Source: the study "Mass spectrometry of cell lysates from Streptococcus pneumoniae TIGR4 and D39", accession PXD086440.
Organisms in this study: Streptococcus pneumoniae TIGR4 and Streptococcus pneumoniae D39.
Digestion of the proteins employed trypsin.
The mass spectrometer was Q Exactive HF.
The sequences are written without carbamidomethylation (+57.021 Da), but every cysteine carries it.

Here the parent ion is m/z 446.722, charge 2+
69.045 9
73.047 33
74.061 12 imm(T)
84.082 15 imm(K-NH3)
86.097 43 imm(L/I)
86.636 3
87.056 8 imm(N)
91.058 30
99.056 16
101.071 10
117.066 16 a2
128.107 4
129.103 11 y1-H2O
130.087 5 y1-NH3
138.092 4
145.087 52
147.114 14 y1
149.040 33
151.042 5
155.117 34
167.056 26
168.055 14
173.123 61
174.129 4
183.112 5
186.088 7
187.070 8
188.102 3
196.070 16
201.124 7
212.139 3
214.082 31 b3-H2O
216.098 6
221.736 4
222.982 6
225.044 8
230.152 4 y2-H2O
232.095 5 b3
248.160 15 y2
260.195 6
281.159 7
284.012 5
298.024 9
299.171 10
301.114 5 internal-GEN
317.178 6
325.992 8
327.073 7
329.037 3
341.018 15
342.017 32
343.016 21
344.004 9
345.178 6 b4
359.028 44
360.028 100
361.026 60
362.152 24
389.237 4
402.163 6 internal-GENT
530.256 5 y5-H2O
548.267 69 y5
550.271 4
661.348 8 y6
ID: GSSIGENTK
Estimated confidence: 0.98
Modified residues: none
Calculated mass: 891.4298 Da
Bonds covered: 4 of 8
Taxon: Streptococcus pneumoniae
Observed mass: 891.429 Da
Stretches of unproven order: G1-S3, G5-N7